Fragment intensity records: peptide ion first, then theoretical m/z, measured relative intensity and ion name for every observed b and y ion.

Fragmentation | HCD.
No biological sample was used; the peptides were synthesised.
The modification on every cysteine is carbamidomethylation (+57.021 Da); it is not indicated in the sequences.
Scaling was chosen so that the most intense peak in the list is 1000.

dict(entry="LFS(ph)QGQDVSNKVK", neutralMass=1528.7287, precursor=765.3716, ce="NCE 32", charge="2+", mz=[147.113, 246.181, 261.160, 374.276, 428.158, 459.256, 487.767, 488.319, 551.796, 575.351, 635.295, 674.420, 789.446, 917.505, 974.527, 1102.585, 1269.583], intensity=[410, 360, 320, 150, 150, 80, 100, 140, 130, 700, 120, 410, 420, 450, 1000, 210, 110], annotation=["y1", "y2", "b2", "y3", "b3", "y8++", "y9++", "y4", "y10++", "y5", "y11++", "y6", "y7", "y8", "y9", "y10", "y11"])

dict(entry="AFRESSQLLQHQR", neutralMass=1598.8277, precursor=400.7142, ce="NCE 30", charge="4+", mz=[147.417, 175.119, 219.113, 220.622, 252.632, 284.651, 296.148, 303.178, 341.193, 375.214, 397.735, 403.693, 433.226, 440.236, 461.248, 461.764, 504.257, 505.281, 510.271, 568.295, 591.289, 678.321, 681.379, 691.368, 794.463, 806.379], intensity=[10, 200, 70, 130, 10, 80, 20, 400, 300, 70, 270, 10, 90, 780, 90, 20, 150, 70, 170, 1000, 140, 120, 530, 40, 130, 90], annotation=["y3+++", "y1", "b2", "y3++", "b4++", "y4++", "b5++", "y2", "y5++", "b3", "y6++", "b7++", "b11+++", "y3", "y11+++", "y7++", "b4", "y8++", "y12+++", "y4", "b5", "b6", "y5", "y11++", "y6", "b7"])

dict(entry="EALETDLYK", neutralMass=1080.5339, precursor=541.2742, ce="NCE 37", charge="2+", mz=[147.113, 201.087, 310.176, 314.171, 423.260, 538.287, 639.335, 768.377, 881.461, 952.499], intensity=[450, 420, 1000, 40, 400, 270, 870, 720, 250, 50], annotation=["y1", "b2", "y2", "b3", "y3", "y4", "y5", "y6", "y7", "y8"])

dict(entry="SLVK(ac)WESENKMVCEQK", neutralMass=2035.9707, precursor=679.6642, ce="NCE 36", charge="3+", mz=[147.113, 201.123, 275.171, 300.192, 404.214, 564.245, 626.787, 663.313, 691.308, 784.348, 794.354, 869.400, 918.935, 922.448, 1036.491, 1165.534, 1252.566, 1381.609, 1567.688], intensity=[290, 1000, 180, 60, 60, 490, 200, 330, 140, 370, 450, 290, 50, 180, 190, 100, 340, 250, 130], annotation=["y1", "b2", "y2", "b3", "y3", "y4", "y10++", "y5", "y11++", "y12++", "y6", "y13++", "y14++", "y7", "y8", "y9", "y10", "y11", "y12"])

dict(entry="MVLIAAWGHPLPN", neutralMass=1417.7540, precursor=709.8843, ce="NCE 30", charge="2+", mz=[133.061, 230.114, 231.116, 343.198, 344.200, 440.250, 457.284, 528.321, 538.288, 577.309, 599.359, 634.331, 785.438, 820.410, 891.447, 962.484, 979.518, 1075.568, 1076.571, 1188.652, 1189.655, 1287.721], intensity=[10, 640, 1000, 20, 800, 190, 100, 50, 10, 70, 40, 200, 10, 230, 310, 640, 30, 240, 130, 190, 180, 10], annotation=["y1", "y2", "b2", "y3", "b3", "y4", "b4", "b5", "y10++", "y5", "b6", "y6", "b7", "y7", "y8", "y9", "b9", "y10", "b10", "y11", "b11", "y12"])

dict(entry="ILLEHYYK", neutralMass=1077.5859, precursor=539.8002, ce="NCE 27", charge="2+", mz=[147.113, 227.175, 310.176, 340.259, 426.716, 469.302, 473.239, 483.258, 606.361, 610.298, 739.341, 769.424, 852.425, 932.488, 965.509], intensity=[70, 430, 50, 30, 190, 10, 70, 310, 20, 140, 230, 40, 1000, 40, 290], annotation=["y1", "b2", "y2", "b3", "y6++", "b4", "y3", "y7++", "b5", "y4", "y5", "b6", "y6", "b7", "y7"])

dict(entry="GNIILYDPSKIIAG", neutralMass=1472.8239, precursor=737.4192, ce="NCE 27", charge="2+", mz=[147.076, 172.072, 260.160, 285.156, 398.240, 501.340, 511.324, 551.301, 607.843, 664.385, 674.387, 685.424, 699.903, 789.414, 800.451, 963.515, 973.499, 1076.599, 1101.594, 1189.683, 1214.678, 1327.762], intensity=[300, 220, 120, 730, 470, 20, 220, 90, 100, 60, 230, 290, 70, 120, 150, 280, 30, 300, 390, 110, 1000, 230], annotation=["y2", "b2", "y3", "b3", "b4", "y5", "b5", "b10++", "b11++", "b12++", "b6", "y7", "b13++", "b7", "y8", "y9", "b9", "y10", "b10", "y11", "b11", "b12"])

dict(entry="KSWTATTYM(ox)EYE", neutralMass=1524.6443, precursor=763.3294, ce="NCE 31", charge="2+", mz=[148.060, 216.134, 311.124, 402.214, 470.232, 503.261, 543.750, 574.298, 587.202, 608.271, 675.346, 750.265, 776.394, 939.457, 952.360, 1086.492, 1215.535, 1378.598], intensity=[519, 77, 1000, 96, 58, 135, 192, 269, 154, 115, 231, 58, 269, 481, 19, 250, 731, 38], annotation=["y1", "b2", "y2", "b3", "b8++", "b4", "b9++", "b5", "y4", "b10++", "b6", "y5", "b7", "b8", "y7", "b9", "b10", "b11"])

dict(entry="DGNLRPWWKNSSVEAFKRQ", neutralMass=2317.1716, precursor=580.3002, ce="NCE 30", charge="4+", mz=[147.076, 173.056, 287.099, 289.674, 303.178, 325.193, 389.714, 431.272, 431.902, 439.248, 482.764, 493.928, 526.280, 556.284, 557.274, 578.341, 583.302, 588.306, 634.320, 640.339, 647.349, 649.378, 678.034, 716.048, 721.352, 735.055, 740.389, 770.886, 778.421, 835.408, 839.416, 877.489, 1025.495], intensity=[74, 148, 185, 148, 111, 481, 111, 296, 185, 74, 111, 74, 259, 333, 111, 370, 1000, 148, 74, 148, 481, 370, 185, 185, 74, 74, 111, 74, 259, 74, 259, 37, 296], annotation=["y1", "b2", "b3", "y4++", "y2", "y5++", "y6++", "y3", "y11+++", "y7++", "y8++", "y12+++", "y9++", "b5", "b14+++", "y4", "y10++", "y14+++", "b10++", "y15+++", "y11++", "y5", "y16+++", "y17+++", "b12++", "y18+++", "y12++", "b13++", "y6", "b14++", "b7", "y7", "b8"])

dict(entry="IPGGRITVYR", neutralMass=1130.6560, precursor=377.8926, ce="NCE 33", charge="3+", mz=[175.119, 338.182, 432.756, 437.251, 461.267, 509.793, 538.298, 651.382], intensity=[220, 40, 70, 40, 1000, 930, 90, 90], annotation=["y1", "y2", "y7++", "y3", "y8++", "y9++", "y4", "y5"])

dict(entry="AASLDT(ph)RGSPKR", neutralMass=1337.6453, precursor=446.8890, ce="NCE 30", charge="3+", mz=[143.081, 175.119, 230.114, 303.214, 350.714, 400.267, 441.221, 498.735, 544.320, 555.277, 598.793, 634.311], intensity=[410, 270, 80, 30, 120, 100, 120, 60, 60, 240, 1000, 360], annotation=["b2", "y1", "b3", "y2", "y6++", "y3", "y7++", "y8++", "y5", "y9++", "y10++", "y11++"])

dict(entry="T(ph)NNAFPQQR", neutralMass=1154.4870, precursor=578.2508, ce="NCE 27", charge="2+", mz=[175.119, 264.648, 296.064, 303.178, 338.182, 410.107, 430.722, 431.236, 481.144, 487.744, 528.289, 675.357, 746.394, 860.437, 974.480], intensity=[40, 40, 20, 30, 10, 10, 20, 40, 30, 20, 1000, 430, 410, 120, 70], annotation=["y1", "y4++", "b2", "y2", "y5++", "b3", "y7++", "y3", "b4", "y8++", "y4", "y5", "y6", "y7", "y8"])

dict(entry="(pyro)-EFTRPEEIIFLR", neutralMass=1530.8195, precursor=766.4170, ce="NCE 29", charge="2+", mz=[175.119, 259.108, 288.203, 360.155, 435.271, 436.201, 492.743, 508.792, 516.257, 548.355, 549.285, 586.843, 622.819, 637.367, 661.440, 742.352, 790.482, 871.394, 919.525, 984.479, 1016.578, 1097.563, 1244.631, 1357.715], intensity=[1000, 30, 90, 90, 160, 30, 60, 290, 540, 110, 80, 50, 30, 40, 270, 230, 280, 210, 30, 160, 590, 260, 170, 240], annotation=["y1", "b2", "y2", "b3", "y3", "b7++", "b8++", "y8++", "b4", "y4", "b9++", "y9++", "b10++", "y10++", "y5", "b6", "y6", "b7", "y7", "b8", "y8", "b9", "b10", "b11"])

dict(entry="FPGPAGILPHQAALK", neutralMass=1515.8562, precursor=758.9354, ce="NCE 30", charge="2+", mz=[147.113, 245.128, 260.197, 302.150, 331.234, 402.271, 470.240, 494.274, 524.319, 527.261, 530.330, 558.303, 593.822, 608.364, 629.341, 636.875, 640.345, 667.389, 685.401, 753.429, 764.441, 877.525, 987.541, 990.609, 1047.631, 1115.600, 1118.668, 1186.637, 1215.721, 1257.674, 1272.742], intensity=[140, 170, 110, 110, 110, 120, 90, 30, 60, 60, 80, 200, 330, 290, 620, 440, 120, 30, 1000, 150, 810, 320, 70, 80, 290, 30, 110, 30, 120, 90, 380], annotation=["y1", "b2", "y2", "b3", "y3", "y4", "b5", "b10++", "y10++", "b6", "y5", "b11++", "b12++", "y12++", "b13++", "y13++", "b7", "y6", "y14++", "b8", "y7", "y8", "b10", "y9", "y10", "b11", "y11", "b12", "y12", "b13", "y13"])